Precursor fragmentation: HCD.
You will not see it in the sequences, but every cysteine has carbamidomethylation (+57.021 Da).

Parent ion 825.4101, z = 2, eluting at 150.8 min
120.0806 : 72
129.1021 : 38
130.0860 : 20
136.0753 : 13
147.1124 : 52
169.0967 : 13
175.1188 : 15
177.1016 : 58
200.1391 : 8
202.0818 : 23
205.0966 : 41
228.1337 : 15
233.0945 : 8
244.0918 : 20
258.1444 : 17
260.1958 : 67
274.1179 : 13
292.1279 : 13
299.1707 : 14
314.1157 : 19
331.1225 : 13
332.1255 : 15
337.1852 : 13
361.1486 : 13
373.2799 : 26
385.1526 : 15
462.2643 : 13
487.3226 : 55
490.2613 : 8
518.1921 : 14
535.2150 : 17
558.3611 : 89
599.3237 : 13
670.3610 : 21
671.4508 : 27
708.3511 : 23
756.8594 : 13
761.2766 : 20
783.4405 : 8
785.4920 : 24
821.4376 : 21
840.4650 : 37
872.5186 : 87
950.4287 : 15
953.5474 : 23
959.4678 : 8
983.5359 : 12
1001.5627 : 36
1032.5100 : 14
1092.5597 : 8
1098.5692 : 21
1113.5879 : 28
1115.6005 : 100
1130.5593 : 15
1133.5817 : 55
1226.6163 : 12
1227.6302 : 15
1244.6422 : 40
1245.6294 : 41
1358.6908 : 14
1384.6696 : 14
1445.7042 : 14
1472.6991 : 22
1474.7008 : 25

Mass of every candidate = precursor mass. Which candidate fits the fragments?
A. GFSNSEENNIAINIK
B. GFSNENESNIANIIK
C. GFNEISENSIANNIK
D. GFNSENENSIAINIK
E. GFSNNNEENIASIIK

GFSNENESNIANIIK, listed as B.

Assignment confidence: 0.99
Annotated peaks: Imm-F 120.08, y1-H2O 129.10, y1-NH3 130.09, y1 147.11, a2 177.10, internal-NI-CO 200.14, internal-SN 202.08, b2 205.10, internal-NI 228.13, internal-NE 244.09, y2 260.20, b3-H2O 274.12, b3 292.13, internal-NIA 299.17, internal-SNE 331.12, y3 373.28, y4 487.32, b5-NH3 518.19, b5 535.22, y5 558.36, y6 671.45, b7-NH3 761.28, y7 785.49, y8 872.52, y9-H2O 983.54, y9 1001.56, y10-NH3 1098.57, y10 1115.60, y11-NH3 1227.63, y11 1244.64, y12 1358.69, y13 1445.70